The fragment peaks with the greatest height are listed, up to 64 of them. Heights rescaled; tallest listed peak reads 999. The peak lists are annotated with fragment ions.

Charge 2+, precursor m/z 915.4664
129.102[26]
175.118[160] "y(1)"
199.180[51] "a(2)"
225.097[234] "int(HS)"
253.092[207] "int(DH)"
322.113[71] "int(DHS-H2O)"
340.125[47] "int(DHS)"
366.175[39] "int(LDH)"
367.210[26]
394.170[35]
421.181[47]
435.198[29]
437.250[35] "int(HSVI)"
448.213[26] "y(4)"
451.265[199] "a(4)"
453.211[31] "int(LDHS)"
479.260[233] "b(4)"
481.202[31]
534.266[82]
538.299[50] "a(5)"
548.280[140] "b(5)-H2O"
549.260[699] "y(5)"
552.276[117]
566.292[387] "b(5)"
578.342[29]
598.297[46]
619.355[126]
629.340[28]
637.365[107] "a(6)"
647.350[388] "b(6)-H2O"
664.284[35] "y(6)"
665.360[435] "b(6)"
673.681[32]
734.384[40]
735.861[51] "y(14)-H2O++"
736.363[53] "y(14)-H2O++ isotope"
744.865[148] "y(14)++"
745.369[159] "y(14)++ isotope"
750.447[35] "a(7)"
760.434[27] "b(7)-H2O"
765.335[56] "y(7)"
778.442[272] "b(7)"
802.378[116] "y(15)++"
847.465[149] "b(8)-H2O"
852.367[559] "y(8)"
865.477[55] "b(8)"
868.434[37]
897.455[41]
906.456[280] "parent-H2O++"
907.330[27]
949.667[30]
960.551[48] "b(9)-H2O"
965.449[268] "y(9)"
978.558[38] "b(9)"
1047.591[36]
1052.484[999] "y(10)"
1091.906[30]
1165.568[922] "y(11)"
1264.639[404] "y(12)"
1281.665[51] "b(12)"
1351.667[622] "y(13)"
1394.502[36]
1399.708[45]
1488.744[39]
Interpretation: ILDHSVISISTDTGSER, 0.99
Chemical formula: C76H128N22O30
Calculated monoisotopic mass: 1828.9167 Da
Matched intensity: 90%
Bonds covered: 13 of 16
Source protein: Dolichyl-diphosphooligosaccharide--protein glycosyltransferase subunit 3 (OST3, P48439)
Residues: 145-161
Observed mass: 1828.918 Da
Order not fixed by the main ion series: G14-E16

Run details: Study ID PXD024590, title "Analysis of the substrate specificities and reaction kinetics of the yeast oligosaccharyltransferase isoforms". This one is from Saccharomyces cerevisiae. Conditions of this sample: strain: BY4742 derivative; material: purified oligosaccharyltransferase complex; genotype: OST3 complex only (ost6 deletion, OST3 overexpression, OST4-1D4 tag); extract: tryptic peptides, EndoH deglycosylated. Enzymatic digestion was performed using trypsin. MS instrument: Q Exactive | fragmentation: HCD.